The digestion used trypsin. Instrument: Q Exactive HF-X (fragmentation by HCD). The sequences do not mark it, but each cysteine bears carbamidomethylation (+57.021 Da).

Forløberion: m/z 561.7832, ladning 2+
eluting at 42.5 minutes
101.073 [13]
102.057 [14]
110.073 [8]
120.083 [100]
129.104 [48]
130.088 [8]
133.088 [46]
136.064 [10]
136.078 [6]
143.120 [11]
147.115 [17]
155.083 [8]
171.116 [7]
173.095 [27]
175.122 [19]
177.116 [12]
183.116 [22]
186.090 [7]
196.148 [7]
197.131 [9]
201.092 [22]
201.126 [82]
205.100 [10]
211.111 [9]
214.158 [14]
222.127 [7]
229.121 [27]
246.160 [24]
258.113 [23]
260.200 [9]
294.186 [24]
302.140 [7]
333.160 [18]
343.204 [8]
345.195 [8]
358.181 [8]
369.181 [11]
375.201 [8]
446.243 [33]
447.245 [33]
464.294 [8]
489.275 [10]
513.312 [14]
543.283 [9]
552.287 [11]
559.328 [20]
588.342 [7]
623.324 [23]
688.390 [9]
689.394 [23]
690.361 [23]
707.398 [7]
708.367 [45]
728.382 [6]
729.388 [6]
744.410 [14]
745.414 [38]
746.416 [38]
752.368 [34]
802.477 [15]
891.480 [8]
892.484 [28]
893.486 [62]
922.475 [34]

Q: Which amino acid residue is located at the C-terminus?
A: R, arginine.

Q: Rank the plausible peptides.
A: AEGLEATFER [99%]

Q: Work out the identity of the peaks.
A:
175.122 → y1+ +R
552.287 → y4+ +TFE
623.324 → y5+ +A
752.368 → y6+ +E
922.475 → y8+ +GL
201.092 → b2+ +AE
258.113 → b3+ +G
173.095 → a2+
302.140 → EAT internal
102.057 → imm. E
120.083 → imm. F

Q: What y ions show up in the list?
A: y1, y4, y5, y6 and y8.

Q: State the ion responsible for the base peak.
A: Ion: imm. F. m/z: 120.083. Corresponds to the immonium ion of phenylalanine.

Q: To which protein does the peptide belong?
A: Aldose 1-epimerase family protein (CNY62_12145, A0A291KIQ8, Brochothrix thermosphacta), residues 88 to 97; number of other genes with the same peptide: 1.

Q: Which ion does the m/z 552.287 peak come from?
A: For m/z 552.287, the assignment is y4+: the last 4 residues (TFER), charge 1+.